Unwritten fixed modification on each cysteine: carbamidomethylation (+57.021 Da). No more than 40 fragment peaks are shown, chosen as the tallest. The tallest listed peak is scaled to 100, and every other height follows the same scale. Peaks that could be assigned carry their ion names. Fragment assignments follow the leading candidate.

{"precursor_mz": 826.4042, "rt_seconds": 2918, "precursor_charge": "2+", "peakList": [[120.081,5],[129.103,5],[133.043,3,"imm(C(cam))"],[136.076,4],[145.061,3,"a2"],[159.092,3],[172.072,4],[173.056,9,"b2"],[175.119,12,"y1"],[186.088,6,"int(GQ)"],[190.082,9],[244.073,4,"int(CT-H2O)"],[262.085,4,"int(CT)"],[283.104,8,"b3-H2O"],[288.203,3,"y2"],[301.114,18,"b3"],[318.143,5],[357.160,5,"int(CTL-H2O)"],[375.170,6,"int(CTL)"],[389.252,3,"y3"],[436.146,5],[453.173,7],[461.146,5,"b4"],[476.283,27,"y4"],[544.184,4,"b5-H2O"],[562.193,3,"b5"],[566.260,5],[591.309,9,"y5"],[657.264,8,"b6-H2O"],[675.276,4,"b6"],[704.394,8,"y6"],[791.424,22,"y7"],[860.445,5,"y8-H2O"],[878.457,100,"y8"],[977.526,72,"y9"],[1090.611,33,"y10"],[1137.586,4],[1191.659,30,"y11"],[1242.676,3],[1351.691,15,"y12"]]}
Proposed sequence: DGQCTLVSSLDSTLR
Chance of being right: 99%
Competing matches: none
Mods: only the fixed ones | Molecular formula: C66H114N20O27S | Calculated monoisotopic mass: 1650.7883 Da | Explained intensity: 88% | From protein: WD repeat domain-containing protein 83 (WDR83, Q9BRX9)

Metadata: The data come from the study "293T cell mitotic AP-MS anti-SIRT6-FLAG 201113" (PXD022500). Biological source: Homo sapiens. The sample: strain: HEK293T; material: cells; treatment: paclitaxel (mitotic arrest); time: mitosis; medium: DMEM with 10% fetal bovine serum; extract: anti-FLAG immunoprecipitation, in-gel digest. Cleavage enzyme: trypsin. The measurements used Q Exactive HF as the mass spectrometer and HCD for fragmentation.